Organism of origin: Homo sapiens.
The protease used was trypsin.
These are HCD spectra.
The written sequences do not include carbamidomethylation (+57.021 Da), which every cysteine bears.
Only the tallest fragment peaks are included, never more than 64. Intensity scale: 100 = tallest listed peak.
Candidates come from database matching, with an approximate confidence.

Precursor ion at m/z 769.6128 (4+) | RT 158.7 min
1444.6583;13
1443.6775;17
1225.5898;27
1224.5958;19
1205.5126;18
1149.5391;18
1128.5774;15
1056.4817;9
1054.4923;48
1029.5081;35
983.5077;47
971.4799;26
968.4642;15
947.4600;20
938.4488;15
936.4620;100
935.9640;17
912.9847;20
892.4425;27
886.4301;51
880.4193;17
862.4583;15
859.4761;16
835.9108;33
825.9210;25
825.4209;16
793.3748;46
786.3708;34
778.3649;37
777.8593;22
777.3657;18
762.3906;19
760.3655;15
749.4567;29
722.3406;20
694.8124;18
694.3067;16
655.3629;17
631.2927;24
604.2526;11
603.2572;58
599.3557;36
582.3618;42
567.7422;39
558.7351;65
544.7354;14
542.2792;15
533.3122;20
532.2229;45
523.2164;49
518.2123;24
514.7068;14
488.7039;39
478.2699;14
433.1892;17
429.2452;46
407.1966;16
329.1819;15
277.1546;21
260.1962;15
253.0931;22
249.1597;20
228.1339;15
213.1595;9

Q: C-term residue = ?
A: Lysine, i.e. K.

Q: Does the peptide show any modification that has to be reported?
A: No modification to report.

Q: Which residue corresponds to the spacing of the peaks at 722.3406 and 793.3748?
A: They sit 71.0342 apart, and that matches alanine (A) (residue mass 71.0371).

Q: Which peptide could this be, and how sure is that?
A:
1. DHQHICGQSAAVTVQADEVHVAESVMEK 99%

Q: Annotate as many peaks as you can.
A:
407.1966,y3 +MEK
722.3406,y6 +ESV
793.3748,y7 +A
892.4425,y8 +V
1029.5081,y9 +H
1128.5774,y10 +V
1443.6775,y13 +ADE
786.3708,y14++ +Q
835.9108,y15++ +V
886.4301,y16++ +T
935.9640,y17++ +V
971.4799,y18++ +A
253.0931,b2 +DH
518.2123,b4 +QH
631.2927,b5 +I
488.7039,b8++ +CGQ
532.2229,b9++ +S
567.7422,b10++ +A
1205.5126,b11 +A
603.2572,b11++
777.3657,y14-H2O++
777.8593,y14-NH3++
523.2164,b9-H2O++
558.7351,b10-H2O++
694.3067,b13-H2O++
694.8124,b13-NH3++
228.1339,VQ internal
329.1819,TVQ internal
778.3649,y14-NH3++ isotope